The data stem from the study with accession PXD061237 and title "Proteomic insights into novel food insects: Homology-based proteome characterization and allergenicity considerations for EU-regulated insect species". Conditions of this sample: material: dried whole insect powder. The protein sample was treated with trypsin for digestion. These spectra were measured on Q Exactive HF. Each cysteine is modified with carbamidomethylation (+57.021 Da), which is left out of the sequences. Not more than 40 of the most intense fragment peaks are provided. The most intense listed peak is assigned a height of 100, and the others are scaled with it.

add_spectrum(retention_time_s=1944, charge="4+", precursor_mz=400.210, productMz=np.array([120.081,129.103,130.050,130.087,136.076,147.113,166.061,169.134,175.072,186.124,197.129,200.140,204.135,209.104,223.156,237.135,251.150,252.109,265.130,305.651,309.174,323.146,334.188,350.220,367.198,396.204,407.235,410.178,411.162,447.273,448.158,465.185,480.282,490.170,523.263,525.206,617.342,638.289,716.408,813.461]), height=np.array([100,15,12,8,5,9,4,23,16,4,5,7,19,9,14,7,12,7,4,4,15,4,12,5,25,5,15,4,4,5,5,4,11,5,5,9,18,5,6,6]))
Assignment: DSAHNLFPVHIYGK [99%]
Mods: none; Molecular formula: C74H108N20O20; Monoisotopic mass: 1596.8049 Da; Share of listed intensity explained: 88%; Bonds covered: 10 of 13; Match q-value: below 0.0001; Observed mass: 1596.811 Da
Explained peaks: 147.113 = y1, 204.135 = y2, 367.198 = y3, 480.282 = y4, 617.342 = y5, 309.174 = y5++, 716.408 = y6, 813.461 = y7, 407.235 = y7++, 411.162 = b4, 525.206 = b5, 638.289 = b6, 129.103 = y1-H2O, 130.087 = y1-NH3, 186.124 = y2-H2O, 175.072 = a2, 169.134 = internal PV-CO, 197.129 = internal PV, 209.104 = internal AH, 223.156 = internal HI-CO, 237.135 = internal VH, 251.150 = internal HI, 252.109 = internal HN, 323.146 = internal AHN, 334.188 = internal PVH, 350.220 = internal VHI, 410.178 = internal SAHN, 447.273 = internal PVHI, 120.081 = imm. F, 136.076 = imm. Y